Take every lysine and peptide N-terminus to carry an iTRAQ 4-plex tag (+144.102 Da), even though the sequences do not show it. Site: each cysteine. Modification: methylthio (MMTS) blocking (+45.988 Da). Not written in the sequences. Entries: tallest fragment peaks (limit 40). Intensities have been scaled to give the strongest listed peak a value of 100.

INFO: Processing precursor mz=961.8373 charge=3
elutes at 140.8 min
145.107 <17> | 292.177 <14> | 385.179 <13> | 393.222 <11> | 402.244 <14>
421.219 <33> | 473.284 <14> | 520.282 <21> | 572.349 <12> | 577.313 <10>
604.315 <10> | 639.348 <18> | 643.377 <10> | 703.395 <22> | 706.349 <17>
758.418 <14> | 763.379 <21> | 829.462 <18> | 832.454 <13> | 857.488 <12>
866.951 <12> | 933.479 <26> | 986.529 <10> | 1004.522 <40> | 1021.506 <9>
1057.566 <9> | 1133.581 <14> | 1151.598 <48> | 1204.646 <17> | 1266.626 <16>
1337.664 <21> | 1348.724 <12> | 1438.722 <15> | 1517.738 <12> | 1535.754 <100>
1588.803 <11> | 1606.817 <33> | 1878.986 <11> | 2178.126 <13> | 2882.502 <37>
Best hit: FEVGEGIEKAPTADFATEVMAQVR, fairly high
Modified residues: only the fixed ones
Matched intensity: 77%
Backbone bonds with an ion: 19 of 23
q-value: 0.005
Source protein: Elongation factor Ts (tsf, B5EQP9)
Observed mass: 2882.490 Da
Marked peaks:
145.107 <17> = unassigned | 292.177 <14> = b1+ | 385.179 <13> = unassigned | 393.222 <11> = a2+ | 402.244 <14> = y3+
421.219 <33> = b2+ | 473.284 <14> = y4+ | 520.282 <21> = b3+ | 572.349 <12> = internal GIEK | 577.313 <10> = b4+
604.315 <10> = y5+ | 639.348 <18> = b9++ | 643.377 <10> = unassigned | 703.395 <22> = y6+ | 706.349 <17> = b5+
758.418 <14> = unassigned | 763.379 <21> = b6+ | 829.462 <18> = unassigned | 832.454 <13> = unassigned | 857.488 <12> = unassigned
866.951 <12> = b14++ | 933.479 <26> = y8+ | 986.529 <10> = unassigned | 1004.522 <40> = y9+ | 1021.506 <9> = unassigned
1057.566 <9> = unassigned | 1133.581 <14> = y10-H2O+ | 1151.598 <48> = y10+ | 1204.646 <17> = unassigned | 1266.626 <16> = y11+
1337.664 <21> = y12+ | 1348.724 <12> = b10+ | 1438.722 <15> = y13+ | 1517.738 <12> = y14-H2O+ | 1535.754 <100> = y14+
1588.803 <11> = y15-H2O+ | 1606.817 <33> = y15+ | 1878.986 <11> = y16+ | 2178.126 <13> = y19+ | 2882.502 <37> = unassigned

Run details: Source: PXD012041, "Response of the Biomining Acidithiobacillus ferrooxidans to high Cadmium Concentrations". Organism: Acidithiobacillus ferrooxidans ATCC 53993. The sample: strain: ATCC 53993; material: cells; itraq mix: control (114), adapted to 100 mM CdSO4 (115), 60 min shock in 75 mM CdSO4 (116). Peptides were generated by digestion with trypsin. These spectra were measured on TripleTOF 5600.